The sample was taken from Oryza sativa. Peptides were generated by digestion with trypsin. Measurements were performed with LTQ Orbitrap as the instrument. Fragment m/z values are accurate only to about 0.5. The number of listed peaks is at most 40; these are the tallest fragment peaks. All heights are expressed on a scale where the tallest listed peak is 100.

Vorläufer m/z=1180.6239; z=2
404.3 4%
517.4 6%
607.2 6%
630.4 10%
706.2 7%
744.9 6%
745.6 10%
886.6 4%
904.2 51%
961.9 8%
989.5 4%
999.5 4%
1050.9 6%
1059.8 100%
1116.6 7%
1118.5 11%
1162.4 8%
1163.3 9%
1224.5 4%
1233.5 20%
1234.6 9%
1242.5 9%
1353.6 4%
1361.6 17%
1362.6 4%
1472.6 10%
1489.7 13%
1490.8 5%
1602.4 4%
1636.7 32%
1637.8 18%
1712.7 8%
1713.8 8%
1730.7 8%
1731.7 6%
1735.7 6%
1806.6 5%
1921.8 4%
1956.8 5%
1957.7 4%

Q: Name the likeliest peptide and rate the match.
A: EIPVDAVFQKDEMIDIIGVTK
Match confidence: near certain

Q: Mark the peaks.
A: 404.3 = y4, 517.4 = y5, 607.2 = b6-H2O, 630.4 = y6, 706.2 = b7-H2O, 745.6 = y13^2, 904.2 = y16^2, 961.9 = y17^2, 989.5 = y9, 999.5 = b9, 1059.8 = y19^2, 1118.5 = y10, 1224.5 = b11-H2O, 1233.5 = y11, 1234.6 = y11 M+1, 1242.5 = b11, 1353.6 = b12-H2O, 1361.6 = y12, 1362.6 = y12 M+1, 1472.6 = y13-NH3, 1489.7 = y13, 1490.8 = y13 M+1, 1636.7 = y14, 1637.8 = y14 M+1, 1712.7 = b15-H2O, 1730.7 = b15, 1731.7 = b15 M+1, 1921.8 = y17, 1956.8 = b17, 1957.7 = b17 M+1